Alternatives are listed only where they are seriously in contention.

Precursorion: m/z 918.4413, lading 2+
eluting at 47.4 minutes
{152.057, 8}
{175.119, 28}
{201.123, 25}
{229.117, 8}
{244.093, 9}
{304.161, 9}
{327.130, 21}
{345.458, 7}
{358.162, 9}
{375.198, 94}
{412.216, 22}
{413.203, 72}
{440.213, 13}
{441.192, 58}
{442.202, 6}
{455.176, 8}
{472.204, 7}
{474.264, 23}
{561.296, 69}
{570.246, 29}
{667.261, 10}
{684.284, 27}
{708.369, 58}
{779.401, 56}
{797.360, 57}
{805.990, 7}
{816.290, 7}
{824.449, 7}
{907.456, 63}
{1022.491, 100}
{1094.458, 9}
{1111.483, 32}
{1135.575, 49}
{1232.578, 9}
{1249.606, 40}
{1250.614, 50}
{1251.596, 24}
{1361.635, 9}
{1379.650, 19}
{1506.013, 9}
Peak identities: y1 +R = 175.119; y2 +E = 304.161; y3 +A = 375.198; y4 +V = 474.264; y5 +S = 561.296; y6 +F = 708.369; y7 +A = 779.401; y8 +Q = 907.456; y9 +D = 1022.491; y10 +L = 1135.575; y11 +N = 1249.606; y11-NH3 = 1232.578; y12-NH3 = 1361.635; b3-H2O = 327.130; b4-H2O = 440.213; b4-NH3 = 441.192; b5-NH3 = 570.246; b6-NH3 = 684.284; b7-NH3 = 797.360; b10-NH3 = 1111.483; internal-N(deam)L-CO = 201.123; internal-N(deam)L = 229.117; internal-EN = 244.093; internal-N(deam)LE = 358.162; internal-N(deam)LEN = 472.204; y11 isotope = 1250.614
Best match: QTN(deam)LENLDQAFSVAER
Estimated confidence: highly likely, 95%
Modified residues: deamidation on N3
Formula: C77H122N22O30
Calculated mass: 1834.8697 Da
Error: -0.9 ppm
Share of listed intensity explained: 82%
Bonds covered: 11 of 15
From protein: Plectin (PLEC, Q15149)
Position in protein: 350-365
Species: Homo sapiens
Stretches of unproven order: Q1-E5

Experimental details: The origin of the sample is Homo sapiens. Sample details: run type: fraction series; strain: MHCC97H; material: cells; health: hepatocellular carcinoma; method: Q Exactive, data-dependent LC-MS/MS; fraction: fraction 2. Fragment ions were generated by HCD.